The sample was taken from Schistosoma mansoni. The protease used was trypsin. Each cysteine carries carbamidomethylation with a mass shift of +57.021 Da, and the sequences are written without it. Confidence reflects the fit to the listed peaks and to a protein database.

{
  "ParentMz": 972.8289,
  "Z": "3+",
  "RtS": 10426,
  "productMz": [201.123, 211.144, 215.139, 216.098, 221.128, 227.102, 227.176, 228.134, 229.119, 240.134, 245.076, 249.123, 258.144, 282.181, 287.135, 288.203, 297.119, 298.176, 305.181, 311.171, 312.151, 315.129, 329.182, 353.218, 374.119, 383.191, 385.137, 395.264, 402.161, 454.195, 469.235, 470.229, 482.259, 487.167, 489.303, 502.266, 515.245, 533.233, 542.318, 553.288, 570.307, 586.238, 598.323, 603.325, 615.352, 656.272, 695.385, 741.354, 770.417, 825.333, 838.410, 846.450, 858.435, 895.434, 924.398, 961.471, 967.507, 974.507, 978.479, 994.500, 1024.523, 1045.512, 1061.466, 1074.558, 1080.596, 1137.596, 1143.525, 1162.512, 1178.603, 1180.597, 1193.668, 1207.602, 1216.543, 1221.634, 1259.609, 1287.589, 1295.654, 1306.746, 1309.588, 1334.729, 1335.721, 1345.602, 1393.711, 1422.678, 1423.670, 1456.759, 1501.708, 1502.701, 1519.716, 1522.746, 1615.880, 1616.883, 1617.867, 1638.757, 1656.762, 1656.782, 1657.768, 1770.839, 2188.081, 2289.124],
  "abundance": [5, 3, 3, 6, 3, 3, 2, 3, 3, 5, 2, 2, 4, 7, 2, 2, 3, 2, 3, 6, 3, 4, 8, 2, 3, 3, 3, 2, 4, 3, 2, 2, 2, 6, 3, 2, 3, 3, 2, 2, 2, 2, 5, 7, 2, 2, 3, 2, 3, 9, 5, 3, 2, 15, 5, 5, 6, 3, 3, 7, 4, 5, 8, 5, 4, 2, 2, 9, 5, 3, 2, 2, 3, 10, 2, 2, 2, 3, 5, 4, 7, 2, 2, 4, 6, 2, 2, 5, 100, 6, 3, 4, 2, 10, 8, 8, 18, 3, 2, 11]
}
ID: LSQADITVFTALHPLFTHVYEENDR
Est. probability: 90%
Formula: C132H198N34O41 | Monoisotopic mass: 2915.4454 Da | Explained intensity: 49% | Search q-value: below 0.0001 | Protein: Elongation factor 1-gamma, putative (G4LXB1) | Protein positions: 152-176
Peaks accounted for: b2 at 201.12; int. PL at 211.14; int. IT at 215.14; int. SQ at 216.10; int. FT-28 at 221.13; int. DI at 229.12; int. FT at 249.12; int. SQA at 287.14; b3-18 at 311.17; b3-17 at 312.15; int. QAD at 315.13; b3 at 329.18; b4-17 at 383.19; int. SQAD at 402.16; y7-17^2 at 454.20; b5 at 515.25; y4 at 533.23; int. PLFTHV at 695.39; y6 at 825.33; y7 at 924.40; y8 at 1061.47; y9 at 1162.51; y10 at 1309.59; y11 at 1422.68; y11 13C at 1423.67; y12-18 at 1501.71; y12-17 at 1502.70; y12 at 1519.72; y13-18 at 1638.76; y13 at 1656.78; y18 at 2188.08; y19 at 2289.12